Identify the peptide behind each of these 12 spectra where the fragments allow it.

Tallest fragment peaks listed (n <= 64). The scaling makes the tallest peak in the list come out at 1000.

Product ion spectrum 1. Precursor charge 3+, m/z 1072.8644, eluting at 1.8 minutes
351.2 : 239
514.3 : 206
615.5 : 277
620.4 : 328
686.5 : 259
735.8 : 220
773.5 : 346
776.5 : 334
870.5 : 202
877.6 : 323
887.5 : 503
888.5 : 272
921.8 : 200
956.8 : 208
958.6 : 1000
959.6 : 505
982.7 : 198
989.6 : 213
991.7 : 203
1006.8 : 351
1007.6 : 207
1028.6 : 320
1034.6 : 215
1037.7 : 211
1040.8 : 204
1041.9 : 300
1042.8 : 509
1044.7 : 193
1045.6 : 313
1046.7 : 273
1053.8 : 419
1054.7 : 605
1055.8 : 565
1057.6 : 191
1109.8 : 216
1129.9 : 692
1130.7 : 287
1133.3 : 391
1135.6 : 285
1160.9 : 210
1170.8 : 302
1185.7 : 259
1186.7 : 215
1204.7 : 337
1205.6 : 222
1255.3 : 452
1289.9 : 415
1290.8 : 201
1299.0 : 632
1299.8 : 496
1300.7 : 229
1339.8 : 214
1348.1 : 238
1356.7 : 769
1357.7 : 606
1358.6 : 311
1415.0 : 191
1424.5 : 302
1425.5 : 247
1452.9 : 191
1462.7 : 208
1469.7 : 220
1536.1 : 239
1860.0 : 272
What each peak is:
958.6 → y(9)
1356.7 → y(13)
1129.9 → b(23)^2
1299.0 → y(26)^2
1357.7 → y(13) 13C
959.6 → y(9) 13C
887.5 → y(8)
1255.3 → y(25)^2
1006.8 → y(19)^2
773.5 → y(7)
1204.7 → b(13)
620.4 → b(6)
877.6 → b(9)
1424.5 → b(29)-18^2
1041.9 → y(20)^2
615.5 → y(5)
1860.0 → b(19)
888.5 → y(8) 13C
1185.7 → y(11)
686.5 → y(6)
351.2 → y(3)
1348.1 → y(27)^2
1205.6 → b(13) 13C
735.8 → y(14)^2
1469.7 → y(14)
1186.7 → y(11) 13C
514.3 → y(4)
991.7 → b(10)
870.5 → y(8)-17
921.8 → b(19)-18^2
1044.7 → b(11)-18
1452.9 → b(30)-18^2 or y(14)-17
Assignment: SFSQAVSGLNAAATNLDVIGNNIANSATYGFK isolated at M+1
How sure: 45%
Runners-up: SFSQAVSGLNAAATN[Deamidated]LDVIGNNIANSATYGFK 30%; SFSQAVSGLNAAATNLDVIGN[Deamidated]NIANSATYGFK 5%; none of these 20%

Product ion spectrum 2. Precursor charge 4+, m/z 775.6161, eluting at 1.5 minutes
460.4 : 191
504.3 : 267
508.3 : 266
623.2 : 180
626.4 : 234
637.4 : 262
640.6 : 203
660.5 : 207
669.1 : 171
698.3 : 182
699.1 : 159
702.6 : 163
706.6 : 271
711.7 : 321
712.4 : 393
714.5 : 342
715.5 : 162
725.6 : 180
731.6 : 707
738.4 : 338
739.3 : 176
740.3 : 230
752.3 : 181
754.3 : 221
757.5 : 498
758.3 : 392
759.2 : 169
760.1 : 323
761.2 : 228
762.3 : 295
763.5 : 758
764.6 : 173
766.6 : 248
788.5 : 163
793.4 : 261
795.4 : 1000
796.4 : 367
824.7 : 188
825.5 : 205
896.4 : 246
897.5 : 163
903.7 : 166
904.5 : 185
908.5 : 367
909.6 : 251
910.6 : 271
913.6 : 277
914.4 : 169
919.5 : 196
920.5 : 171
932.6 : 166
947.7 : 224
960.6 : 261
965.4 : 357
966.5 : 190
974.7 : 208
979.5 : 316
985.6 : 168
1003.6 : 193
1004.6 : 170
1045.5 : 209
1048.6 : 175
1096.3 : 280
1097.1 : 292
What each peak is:
795.4 → y(7)
731.6 → b(20)^3
712.4 → b(19)^3
796.4 → y(7) 13C
908.5 → y(8)
965.4 → y(9)
738.4 → y(6)
508.3 → y(4)
960.6 → b(17)^2
909.6 → y(8) 13C
896.4 → y(17)^2
966.5 → y(9) 13C
698.3 → b(12)^2
623.2 → y(5)
739.3 → y(6) 13C
Assignment: FDHHSIVGDNWSPSLNLSQGLGDDFTLK
How sure: 80%
Runners-up: none of these 20%

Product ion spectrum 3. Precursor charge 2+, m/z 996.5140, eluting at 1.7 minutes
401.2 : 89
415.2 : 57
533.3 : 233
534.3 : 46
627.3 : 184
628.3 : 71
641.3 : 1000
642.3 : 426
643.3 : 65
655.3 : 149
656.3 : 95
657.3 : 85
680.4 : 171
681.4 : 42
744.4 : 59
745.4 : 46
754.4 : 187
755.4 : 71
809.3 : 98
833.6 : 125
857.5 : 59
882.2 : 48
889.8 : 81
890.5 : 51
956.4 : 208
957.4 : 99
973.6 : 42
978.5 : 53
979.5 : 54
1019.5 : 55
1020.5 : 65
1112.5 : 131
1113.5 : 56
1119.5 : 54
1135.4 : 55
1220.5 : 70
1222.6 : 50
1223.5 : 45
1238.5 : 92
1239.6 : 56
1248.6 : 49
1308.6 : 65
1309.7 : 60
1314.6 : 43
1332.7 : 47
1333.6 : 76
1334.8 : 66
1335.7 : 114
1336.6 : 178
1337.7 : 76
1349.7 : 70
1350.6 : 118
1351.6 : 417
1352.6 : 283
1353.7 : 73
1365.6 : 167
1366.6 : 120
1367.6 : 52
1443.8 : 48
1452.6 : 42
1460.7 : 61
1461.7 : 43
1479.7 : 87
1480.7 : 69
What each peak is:
641.3 → y(5)
642.3 → y(5) 13C
1351.6 → b(12)
1352.6 → b(12) 13C
754.4 → y(6)
1238.5 → b(11)
401.2 → y(3)
1333.6 → b(12)-18
755.4 → y(6) 13C
1220.5 → b(11)-18
1334.8 → b(12)-18 13C
1239.6 → b(11) 13C
1119.5 → y(9)
1452.6 → y(12)
Assignment: IIELAGYLDSYIPE[Methyl]PER
How sure: 20%
Runners-up: IIELAGYLDSYIPEPE[Methyl]R 20%; none of these 60%
Too few site-determining ions to place the modification firmly.

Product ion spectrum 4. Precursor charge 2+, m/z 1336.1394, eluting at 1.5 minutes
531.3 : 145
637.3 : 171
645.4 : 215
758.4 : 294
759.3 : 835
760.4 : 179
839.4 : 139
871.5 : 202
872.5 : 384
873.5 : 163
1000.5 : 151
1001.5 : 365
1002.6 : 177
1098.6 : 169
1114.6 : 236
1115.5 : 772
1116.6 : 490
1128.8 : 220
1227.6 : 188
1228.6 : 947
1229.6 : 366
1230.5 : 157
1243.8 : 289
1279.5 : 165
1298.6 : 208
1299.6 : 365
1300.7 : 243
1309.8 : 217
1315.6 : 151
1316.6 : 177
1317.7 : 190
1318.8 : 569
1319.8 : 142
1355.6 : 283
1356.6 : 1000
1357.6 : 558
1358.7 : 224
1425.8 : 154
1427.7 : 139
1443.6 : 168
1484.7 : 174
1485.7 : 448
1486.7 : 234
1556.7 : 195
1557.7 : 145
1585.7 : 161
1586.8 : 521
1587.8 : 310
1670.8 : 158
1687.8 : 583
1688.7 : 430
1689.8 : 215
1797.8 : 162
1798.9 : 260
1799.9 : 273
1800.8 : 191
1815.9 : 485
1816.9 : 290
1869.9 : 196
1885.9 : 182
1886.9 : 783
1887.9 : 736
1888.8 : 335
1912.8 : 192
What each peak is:
1356.6 → y(12)
1228.6 → y(10)
759.3 → y(6)
1886.9 → y(17)
1115.5 → y(9)
1887.9 → y(17) 13C
1687.8 → y(15)
1357.6 → y(12) 13C
1586.8 → y(14)
1116.6 → y(9) 13C
1815.9 → y(16)
1485.7 → y(13)
1688.7 → y(15) 13C
872.5 → y(7)
1229.6 → y(10) 13C
1001.5 → y(8)
1299.6 → y(11)
1587.8 → y(14) 13C
1816.9 → y(16) 13C
1243.8 → y(23)^2
1355.6 → b(14)-17
1798.9 → y(16)-17
1300.7 → y(11) 13C
1486.7 → y(13) 13C
645.4 → y(5)
1298.6 → b(13)-17
1869.9 → y(17)-17
1556.7 → b(16)
1912.8 → b(19)
760.4 → y(6) 13C
1002.6 → y(8) 13C
1098.6 → y(9)-17
1443.6 → b(15)
873.5 → y(7) 13C
1797.8 → y(16)-18
1670.8 → b(17)
1000.5 → y(18)^2
1315.6 → b(13)
531.3 → y(4)
1557.7 → b(16) 13C
839.4 → b(9)-17
Assignment: NANDGISIAQTTEGALNEINNNLQ[Deamidated]R
How sure: 40%
Runners-up: NANDGISIAQTTEGALNEINNN[Deamidated]LQR 35%; NANDGISIAQTTEGALNEINN[Deamidated]NLQR 15%
Too few site-determining ions to place the modification firmly.

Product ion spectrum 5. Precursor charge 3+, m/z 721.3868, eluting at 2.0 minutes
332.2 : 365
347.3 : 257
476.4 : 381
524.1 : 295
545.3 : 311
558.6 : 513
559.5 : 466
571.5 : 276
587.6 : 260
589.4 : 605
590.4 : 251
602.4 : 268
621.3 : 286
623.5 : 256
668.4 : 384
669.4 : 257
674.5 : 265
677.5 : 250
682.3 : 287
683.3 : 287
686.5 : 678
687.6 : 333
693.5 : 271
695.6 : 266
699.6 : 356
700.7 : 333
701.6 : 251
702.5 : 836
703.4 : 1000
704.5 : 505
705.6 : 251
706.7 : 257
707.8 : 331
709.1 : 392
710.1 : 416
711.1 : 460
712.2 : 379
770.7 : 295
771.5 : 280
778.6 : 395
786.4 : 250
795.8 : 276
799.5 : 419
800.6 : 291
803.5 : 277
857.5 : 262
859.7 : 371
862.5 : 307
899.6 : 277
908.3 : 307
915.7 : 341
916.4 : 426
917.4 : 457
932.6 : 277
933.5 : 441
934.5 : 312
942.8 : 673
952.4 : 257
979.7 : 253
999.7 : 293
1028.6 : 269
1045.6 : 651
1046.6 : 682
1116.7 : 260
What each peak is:
702.5 → y(6)
1046.6 → b(9)
1045.6 → y(10)
589.4 → y(5)
917.4 → y(8)
933.5 → b(8)
778.6 → b(15)-18^2
476.4 → y(4)
934.5 → b(8) 13C
862.5 → b(7)
999.7 → b(19)-18^2
803.5 → y(7)
899.6 → y(8)-18 or b(17)-18^2
1028.6 → b(9)-18 or y(10)-17
602.4 → b(5)-18
1116.7 → y(11)
347.3 → y(3)
952.4 → b(18)^2
623.5 → b(12)^2
590.4 → y(5) 13C
Assignment: LFDTE[Methyl]LEAIAGANTLLESIK
How sure: 40%
Runners-up: LFDTELE[Methyl]AIAGANTLLESIK 35%; LFD[Methyl]TELEAIAGANTLLESIK 10%; none of these 15%
Too few site-determining ions to place the modification firmly.

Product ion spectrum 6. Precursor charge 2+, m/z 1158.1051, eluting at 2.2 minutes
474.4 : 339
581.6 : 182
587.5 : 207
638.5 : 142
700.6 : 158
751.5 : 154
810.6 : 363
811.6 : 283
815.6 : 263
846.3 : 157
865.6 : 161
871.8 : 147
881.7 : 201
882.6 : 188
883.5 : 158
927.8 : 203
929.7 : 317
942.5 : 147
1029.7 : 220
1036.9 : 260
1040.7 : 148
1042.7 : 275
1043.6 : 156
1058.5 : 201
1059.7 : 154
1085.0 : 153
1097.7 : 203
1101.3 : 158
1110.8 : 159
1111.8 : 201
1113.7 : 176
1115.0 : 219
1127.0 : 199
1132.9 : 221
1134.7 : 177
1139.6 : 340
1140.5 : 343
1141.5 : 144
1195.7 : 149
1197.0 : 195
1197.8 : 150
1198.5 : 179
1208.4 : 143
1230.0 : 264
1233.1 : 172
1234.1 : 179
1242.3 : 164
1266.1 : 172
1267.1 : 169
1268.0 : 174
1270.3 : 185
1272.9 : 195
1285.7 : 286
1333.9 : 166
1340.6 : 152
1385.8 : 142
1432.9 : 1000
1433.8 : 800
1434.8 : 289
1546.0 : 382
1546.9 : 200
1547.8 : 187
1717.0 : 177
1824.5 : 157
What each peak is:
1433.8 → y(12)
474.4 → y(4)
1434.8 → y(12) 13C
815.6 → y(7)
1029.7 → b(10)
587.5 → y(5)
1546.9 → y(13)
882.6 → b(9)
1547.8 → y(13) 13C
1717.0 → y(15)
865.6 → b(9)-17
700.6 → y(6)
751.5 → b(8)-18
1385.8 → b(13)
638.5 → b(7)-18
Assignment: Q[Deamidated]IIGADGLIFQDLDDLIEAVR
How sure: 95%

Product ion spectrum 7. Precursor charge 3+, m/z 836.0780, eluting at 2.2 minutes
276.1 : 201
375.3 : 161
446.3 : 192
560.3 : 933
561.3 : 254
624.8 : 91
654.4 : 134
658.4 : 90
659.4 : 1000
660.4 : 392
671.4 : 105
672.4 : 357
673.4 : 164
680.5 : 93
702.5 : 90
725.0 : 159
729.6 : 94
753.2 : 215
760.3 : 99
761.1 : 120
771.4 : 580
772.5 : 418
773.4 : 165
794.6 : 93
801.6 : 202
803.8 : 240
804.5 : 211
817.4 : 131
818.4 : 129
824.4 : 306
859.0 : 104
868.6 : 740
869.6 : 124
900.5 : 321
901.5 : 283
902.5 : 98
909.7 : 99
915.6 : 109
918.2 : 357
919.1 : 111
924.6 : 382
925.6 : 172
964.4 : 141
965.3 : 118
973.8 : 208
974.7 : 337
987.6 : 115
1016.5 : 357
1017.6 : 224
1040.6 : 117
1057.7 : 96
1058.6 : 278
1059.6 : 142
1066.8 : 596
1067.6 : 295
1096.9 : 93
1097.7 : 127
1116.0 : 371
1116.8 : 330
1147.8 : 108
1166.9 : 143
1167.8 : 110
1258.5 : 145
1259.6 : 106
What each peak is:
659.4 → y(6)
560.3 → y(5)
868.6 → y(16)^2
1066.8 → b(21)^2
771.4 → b(8)
772.5 → y(7)
660.4 → y(6) 13C
924.6 → b(18)^2
1116.0 → b(22)^2
672.4 → b(7)
1016.5 → y(9)
918.2 → y(17)^2
974.7 → y(18)^2
900.5 → b(9)
901.5 → y(8)
1058.6 → b(11)
561.3 → y(5) 13C
803.8 → y(15)^2 or b(16)^2
1017.6 → y(9) 13C
276.1 → y(2)
446.3 → y(4)
773.4 → y(7) 13C
673.4 → b(7) 13C
375.3 → y(3)
725.0 → y(13)^2
1258.5 → b(13)
1166.9 → b(23)^2
1059.6 → b(11) 13C
654.4 → b(7)-18
1040.6 → b(11)-18
987.6 → b(10)
915.6 → b(18)-18^2
1259.6 → b(13) 13C
671.4 → b(14)-18^2
859.0 → b(17)-18^2
760.3 → y(14)^2
902.5 → y(8) 13C
1057.7 → b(21)-18^2
1096.9 → y(21)^2
680.5 → b(14)^2
794.6 → b(16)-18^2
624.8 → y(11)^2
Assignment: VDVGSTLVESAGE[Methyl]TMDEIVNAVTR
How sure: 80%
Runners-up: none of these 20%

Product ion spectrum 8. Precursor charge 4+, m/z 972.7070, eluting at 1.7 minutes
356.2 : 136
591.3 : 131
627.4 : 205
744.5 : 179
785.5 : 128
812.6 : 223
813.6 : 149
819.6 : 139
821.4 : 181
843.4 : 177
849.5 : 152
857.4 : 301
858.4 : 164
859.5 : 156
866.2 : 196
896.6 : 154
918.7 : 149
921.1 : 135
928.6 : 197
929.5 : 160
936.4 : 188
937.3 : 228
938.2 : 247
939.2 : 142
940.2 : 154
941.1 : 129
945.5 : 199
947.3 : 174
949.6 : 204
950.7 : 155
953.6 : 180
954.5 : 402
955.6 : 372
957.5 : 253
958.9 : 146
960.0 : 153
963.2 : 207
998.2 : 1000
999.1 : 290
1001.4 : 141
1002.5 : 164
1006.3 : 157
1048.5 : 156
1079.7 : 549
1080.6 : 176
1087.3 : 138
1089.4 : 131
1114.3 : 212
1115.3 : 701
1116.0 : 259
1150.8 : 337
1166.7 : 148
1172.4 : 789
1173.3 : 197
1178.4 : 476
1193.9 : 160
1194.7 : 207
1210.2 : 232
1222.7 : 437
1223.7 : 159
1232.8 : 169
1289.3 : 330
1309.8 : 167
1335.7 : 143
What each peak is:
998.2 → y(19)^2
1115.3 → y(21)^2
1079.7 → y(20)^2
1178.4 → y(34)^3
1222.7 → y(24)^2
1150.8 → y(22)^2
1289.3 → b(27)^2
949.6 → y(18)^2
1006.3 → y(29)^3
1001.4 → b(9)
356.2 → b(3)
Assignment: NQLPSNFAELN[Deamidated]NTGSAAYPAGASTAAGFLSHFVENYR
How sure: 25%
Runners-up: NQLPSNFAELNN[Deamidated]TGSAAYPAGASTAAGFLSHFVENYR 25%; NQLPSN[Deamidated]FAELNNTGSAAYPAGASTAAGFLSHFVENYR 15%; NQLPSNFAELNNTGSAAYPAGASTAAGFLSHFVENYR isolated at M+1 5%; none of these 30%

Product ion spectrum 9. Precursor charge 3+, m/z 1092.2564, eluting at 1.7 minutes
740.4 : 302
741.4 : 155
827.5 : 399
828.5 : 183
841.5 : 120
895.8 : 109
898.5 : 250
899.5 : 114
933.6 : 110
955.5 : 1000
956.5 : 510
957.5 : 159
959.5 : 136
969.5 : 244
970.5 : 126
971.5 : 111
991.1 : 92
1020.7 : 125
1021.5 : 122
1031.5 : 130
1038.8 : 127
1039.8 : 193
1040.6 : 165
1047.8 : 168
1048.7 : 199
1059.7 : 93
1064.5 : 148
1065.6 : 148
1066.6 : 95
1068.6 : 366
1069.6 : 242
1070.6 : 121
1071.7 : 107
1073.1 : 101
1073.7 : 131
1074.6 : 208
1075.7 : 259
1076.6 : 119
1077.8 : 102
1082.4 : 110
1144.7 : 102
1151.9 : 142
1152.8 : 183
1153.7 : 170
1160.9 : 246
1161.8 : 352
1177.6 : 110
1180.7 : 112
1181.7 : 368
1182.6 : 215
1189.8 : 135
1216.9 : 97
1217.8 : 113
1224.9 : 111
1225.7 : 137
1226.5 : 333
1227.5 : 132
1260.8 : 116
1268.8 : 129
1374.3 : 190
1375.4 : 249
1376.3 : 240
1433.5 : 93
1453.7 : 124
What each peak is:
955.5 → y(9)
956.5 → y(9) 13C
827.5 → y(7)
1181.7 → y(11)
1068.6 → y(10)
1226.5 → y(23)^2
740.4 → y(6)
898.5 → y(8)
969.5 → b(18)^2 or b(9)-18
1069.6 → y(10) 13C
1182.6 → y(11) 13C
828.5 → y(7) 13C
1047.8 → b(20)^2
741.4 → y(6) 13C
959.5 → a(9)
899.5 → y(8) 13C
1224.9 → b(24)^2
1144.7 → y(22)^2
Assignment: LIAQN[Deamidated]PVSYNFHVPLADGGVLLGASPELLLR
How sure: 35%
Runners-up: LIAQ[Deamidated]NPVSYNFHVPLADGGVLLGASPELLLR 25%; LIAQNPVSYN[Deamidated]FHVPLADGGVLLGASPELLLR 15%; none of these 25%
Too few site-determining ions to place the modification firmly.

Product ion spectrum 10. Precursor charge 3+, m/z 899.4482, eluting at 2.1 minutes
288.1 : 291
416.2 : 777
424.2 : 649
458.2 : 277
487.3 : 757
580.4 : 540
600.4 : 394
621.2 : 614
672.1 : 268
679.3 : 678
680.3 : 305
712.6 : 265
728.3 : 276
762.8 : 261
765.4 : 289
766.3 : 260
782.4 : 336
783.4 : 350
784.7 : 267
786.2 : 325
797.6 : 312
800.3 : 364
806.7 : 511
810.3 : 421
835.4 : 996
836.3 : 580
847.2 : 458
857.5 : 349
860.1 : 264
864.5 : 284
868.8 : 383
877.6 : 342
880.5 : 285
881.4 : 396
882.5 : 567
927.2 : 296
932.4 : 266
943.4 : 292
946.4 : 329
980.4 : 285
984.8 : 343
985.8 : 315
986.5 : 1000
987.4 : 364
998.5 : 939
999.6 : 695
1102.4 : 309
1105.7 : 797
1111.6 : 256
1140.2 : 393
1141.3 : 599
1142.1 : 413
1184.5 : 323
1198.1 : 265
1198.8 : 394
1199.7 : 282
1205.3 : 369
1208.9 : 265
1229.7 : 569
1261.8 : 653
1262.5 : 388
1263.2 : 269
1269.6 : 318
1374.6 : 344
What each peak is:
986.5 → y(8)
1105.7 → y(20)^2 or b(19)^2
416.2 → y(3)
487.3 → y(4)
1261.8 → b(22)^2
1141.3 → b(20)^2
1229.7 → y(11)
806.7 → b(14)^2
600.4 → y(5)
1205.3 → b(21)^2
987.4 → y(8) 13C
857.5 → y(7)
984.8 → b(17)^2 or y(18)^2
877.6 → y(16)^2
1184.5 → b(9)
943.4 → b(7)
288.1 → y(2)
672.1 → y(12)^2
762.8 → b(13)^2
Assignment: YC[Carbamidomethyl]M[Dioxidation]QLSQIQGLIGSVEEQLAQLR
How sure: 30%
Runners-up: none of these 70%

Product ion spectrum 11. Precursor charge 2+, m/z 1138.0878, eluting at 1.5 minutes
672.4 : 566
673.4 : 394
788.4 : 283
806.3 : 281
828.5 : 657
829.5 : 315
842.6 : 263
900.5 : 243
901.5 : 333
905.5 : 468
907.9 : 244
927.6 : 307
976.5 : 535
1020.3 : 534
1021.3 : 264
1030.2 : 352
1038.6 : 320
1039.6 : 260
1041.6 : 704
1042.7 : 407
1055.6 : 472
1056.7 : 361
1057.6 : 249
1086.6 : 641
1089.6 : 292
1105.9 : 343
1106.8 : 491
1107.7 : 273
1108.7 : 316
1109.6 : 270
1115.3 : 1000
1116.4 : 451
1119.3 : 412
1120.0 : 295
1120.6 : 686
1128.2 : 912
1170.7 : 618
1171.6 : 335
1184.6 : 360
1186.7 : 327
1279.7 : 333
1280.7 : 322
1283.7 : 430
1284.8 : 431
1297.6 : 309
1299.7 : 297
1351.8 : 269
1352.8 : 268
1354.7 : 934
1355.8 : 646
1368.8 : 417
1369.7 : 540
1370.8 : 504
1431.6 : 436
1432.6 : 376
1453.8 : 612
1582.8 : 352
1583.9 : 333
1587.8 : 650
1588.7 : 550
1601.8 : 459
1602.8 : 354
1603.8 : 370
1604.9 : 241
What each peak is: nothing assigned
Assignment: unknown

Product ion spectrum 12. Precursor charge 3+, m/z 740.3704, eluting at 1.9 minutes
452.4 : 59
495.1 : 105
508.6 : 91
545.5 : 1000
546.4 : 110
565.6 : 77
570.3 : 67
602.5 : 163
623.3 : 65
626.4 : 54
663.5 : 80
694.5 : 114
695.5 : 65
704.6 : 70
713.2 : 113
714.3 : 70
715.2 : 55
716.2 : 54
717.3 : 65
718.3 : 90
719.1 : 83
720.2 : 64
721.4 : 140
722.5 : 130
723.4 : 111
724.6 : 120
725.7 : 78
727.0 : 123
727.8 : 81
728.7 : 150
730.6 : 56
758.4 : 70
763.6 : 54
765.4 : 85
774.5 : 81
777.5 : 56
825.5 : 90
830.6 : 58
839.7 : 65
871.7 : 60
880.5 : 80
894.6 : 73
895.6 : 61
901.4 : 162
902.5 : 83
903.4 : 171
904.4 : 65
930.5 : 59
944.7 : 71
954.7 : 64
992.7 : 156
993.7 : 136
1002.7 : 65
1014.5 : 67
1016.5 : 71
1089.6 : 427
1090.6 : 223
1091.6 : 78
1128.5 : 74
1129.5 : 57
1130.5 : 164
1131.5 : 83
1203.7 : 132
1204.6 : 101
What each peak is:
545.5 → y(9)^2
1089.6 → y(9)
1090.6 → y(9) 13C
903.4 → b(8)
1130.5 → b(10)
602.5 → y(10)^2
992.7 → y(8)
1203.7 → y(10)
1204.6 → y(10) 13C
508.6 → b(9)^2
825.5 → y(14)^2
765.4 → y(6)-17
1131.5 → b(10) 13C
1016.5 → b(9)
570.3 → b(5)
904.4 → b(8) 13C
954.7 → y(16)^2
Assignment: [Acetyl]-LGVEEGM[Oxidation]ELNPPIFDLFLK
How sure: 30%
Runners-up: none of these 70%

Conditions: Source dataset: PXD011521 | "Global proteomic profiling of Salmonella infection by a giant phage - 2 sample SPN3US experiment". Protease for the digest: trypsin. The measurements were made on LTQ Orbitrap Velos. Low-resolution MS/MS; allow 0.5 m/z on fragment masses.